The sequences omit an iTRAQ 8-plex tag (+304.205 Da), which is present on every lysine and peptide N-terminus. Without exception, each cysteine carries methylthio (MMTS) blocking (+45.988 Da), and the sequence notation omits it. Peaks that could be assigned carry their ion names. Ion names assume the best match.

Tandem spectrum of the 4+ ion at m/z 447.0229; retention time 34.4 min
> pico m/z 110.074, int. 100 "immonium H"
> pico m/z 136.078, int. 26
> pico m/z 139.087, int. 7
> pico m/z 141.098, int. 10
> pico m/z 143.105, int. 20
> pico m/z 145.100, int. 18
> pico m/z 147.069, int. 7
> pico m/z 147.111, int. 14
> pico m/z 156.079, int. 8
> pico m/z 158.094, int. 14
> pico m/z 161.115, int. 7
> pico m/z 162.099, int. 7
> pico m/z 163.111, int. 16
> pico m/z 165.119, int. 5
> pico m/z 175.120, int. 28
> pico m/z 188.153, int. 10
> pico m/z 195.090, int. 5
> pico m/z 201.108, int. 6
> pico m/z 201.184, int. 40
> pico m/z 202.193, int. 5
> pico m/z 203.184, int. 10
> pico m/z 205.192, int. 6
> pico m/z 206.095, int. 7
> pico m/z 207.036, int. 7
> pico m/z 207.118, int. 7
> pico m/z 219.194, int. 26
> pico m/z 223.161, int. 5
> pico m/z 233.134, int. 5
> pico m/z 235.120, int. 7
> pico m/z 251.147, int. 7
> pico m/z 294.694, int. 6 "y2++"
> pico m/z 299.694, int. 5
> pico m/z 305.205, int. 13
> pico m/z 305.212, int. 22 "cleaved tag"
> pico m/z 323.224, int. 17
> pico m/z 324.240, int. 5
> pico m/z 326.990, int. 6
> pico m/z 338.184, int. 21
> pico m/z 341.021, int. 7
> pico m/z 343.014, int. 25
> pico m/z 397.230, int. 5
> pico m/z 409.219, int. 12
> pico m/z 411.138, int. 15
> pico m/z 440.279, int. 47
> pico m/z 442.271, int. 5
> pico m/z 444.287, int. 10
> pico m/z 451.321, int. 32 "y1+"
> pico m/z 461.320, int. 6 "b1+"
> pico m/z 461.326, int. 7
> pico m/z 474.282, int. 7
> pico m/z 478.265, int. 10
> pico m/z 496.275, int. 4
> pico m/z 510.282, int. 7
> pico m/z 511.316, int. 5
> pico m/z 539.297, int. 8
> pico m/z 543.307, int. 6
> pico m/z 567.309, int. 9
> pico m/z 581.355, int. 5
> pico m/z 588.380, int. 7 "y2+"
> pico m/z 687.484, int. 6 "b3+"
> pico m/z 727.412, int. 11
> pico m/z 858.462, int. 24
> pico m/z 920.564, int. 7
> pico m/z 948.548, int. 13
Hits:
  RILMEHIHK - 0.95
PTMs: only the fixed ones; Calculated monoisotopic mass: 1784.0705 Da; Cleavages seen: 4 of 8; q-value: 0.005; From protein: Large ribosomal subunit protein eL19 (RPL19, P84098); Protein's organism: Homo sapiens; Measured neutral mass: 1784.062 Da; Stretches of unproven order: M4-I7

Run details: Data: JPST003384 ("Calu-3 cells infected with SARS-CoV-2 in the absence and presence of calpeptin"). The specimen is from Homo sapiens. Experimental condition: strain: Calu-3; material: cells. Proteins were digested with trypsin. Spectra from TripleTOF 5600.